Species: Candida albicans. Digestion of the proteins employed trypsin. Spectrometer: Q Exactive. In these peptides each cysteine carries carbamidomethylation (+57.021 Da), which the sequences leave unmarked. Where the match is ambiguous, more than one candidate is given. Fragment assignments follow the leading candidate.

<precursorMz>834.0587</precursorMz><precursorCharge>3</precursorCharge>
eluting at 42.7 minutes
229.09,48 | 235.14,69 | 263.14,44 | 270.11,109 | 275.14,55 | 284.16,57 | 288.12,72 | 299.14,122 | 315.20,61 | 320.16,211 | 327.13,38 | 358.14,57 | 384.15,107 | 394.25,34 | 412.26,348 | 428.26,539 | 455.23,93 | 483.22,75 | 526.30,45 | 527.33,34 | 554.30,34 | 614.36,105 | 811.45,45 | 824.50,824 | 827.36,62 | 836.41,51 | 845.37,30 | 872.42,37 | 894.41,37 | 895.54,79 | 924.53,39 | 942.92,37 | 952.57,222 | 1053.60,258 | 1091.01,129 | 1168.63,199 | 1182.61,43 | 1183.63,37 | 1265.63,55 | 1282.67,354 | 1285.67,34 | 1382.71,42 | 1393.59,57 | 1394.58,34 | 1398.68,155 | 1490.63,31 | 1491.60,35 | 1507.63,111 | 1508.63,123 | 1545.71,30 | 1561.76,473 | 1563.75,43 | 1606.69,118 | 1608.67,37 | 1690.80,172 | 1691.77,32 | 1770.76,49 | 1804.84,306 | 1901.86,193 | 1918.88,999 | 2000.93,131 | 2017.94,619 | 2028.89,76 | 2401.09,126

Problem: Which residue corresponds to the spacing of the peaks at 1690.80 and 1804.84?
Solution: The spacing of 114.04 matches asparagine (N), whose residue mass is 114.04.

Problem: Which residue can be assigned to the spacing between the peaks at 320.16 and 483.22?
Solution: The gap is 163.06, which matches tyrosine (Y), residue mass 163.06.

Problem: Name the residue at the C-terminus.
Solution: K, lysine.

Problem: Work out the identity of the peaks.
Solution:
y3 +PAK 315.20
y4 +P 412.26
y5 +N 526.30
y7 +RE 811.45
y8 +L 924.53
y10 +EE 1182.61
y12 +DT 1398.68
y13 +Y 1561.76
y14 +E 1690.80
y15 +N 1804.84
y16 +N 1918.88
y17 +V 2017.94
y18++ +Y 1091.01
y20 +GY 2401.09
b3 +VGY 320.16
b4 +Y 483.22
y4-H2O 394.25
y11-H2O 1265.63
y15-NH3++ 894.41
y16-NH3 1901.86
y17-NH3 2000.93
a4 455.23
int(NN) 229.09
int(YV-CO) 235.14
int(YV) 263.14
int(YY-CO) 299.14
int(YY) 327.13
int(NNE) 358.14
int(GYY) 384.15

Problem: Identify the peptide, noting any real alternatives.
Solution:
1. VGYYVNNEYDTEELRENPPAK	99%
Likely interfering peptide: GTEVNDTGAPISVPVGR, charge 2, m/z 834.93; its peaks: b3 288.12, y4 428.26, y5 527.33, y6 614.36, y8 824.50, b9 845.37, y9 895.54, y11 1053.60